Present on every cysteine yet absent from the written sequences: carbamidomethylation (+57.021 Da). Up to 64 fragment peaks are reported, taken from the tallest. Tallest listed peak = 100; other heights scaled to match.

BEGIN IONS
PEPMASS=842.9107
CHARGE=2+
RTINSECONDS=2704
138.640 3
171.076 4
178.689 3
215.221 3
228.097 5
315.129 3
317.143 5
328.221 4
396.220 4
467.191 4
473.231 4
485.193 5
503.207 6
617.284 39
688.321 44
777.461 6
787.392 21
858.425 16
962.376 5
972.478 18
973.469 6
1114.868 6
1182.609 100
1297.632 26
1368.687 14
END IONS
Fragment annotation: y5 (617.28), y6 +A (688.32), y7 +V (787.39), y8 +A (858.43), y9 +N (972.48), y11 +PL (1182.61), y12 +D (1297.63), y13 +A (1368.69), b4 (317.14), b6 +AD (503.21), b2-H2O (171.08), b3-H2O (228.10), b6-H2O (485.19), GAAD internal (315.13), PLNA internal (396.22)
ID: TSGAADPLNAVAPESER
Posterior probability: 99%
PTMs: none | Monoisotopic mass: 1683.8064 Da | Matched intensity: 88% | Order taken from the database: T1-A4, P7-L8, P13-R17

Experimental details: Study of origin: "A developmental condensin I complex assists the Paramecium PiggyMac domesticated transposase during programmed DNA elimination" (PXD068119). The sample was prepared from Paramecium tetraurelia. Digestion protease: trypsin. The mass spectrometer used for acquisition was timsTOF Pro 2.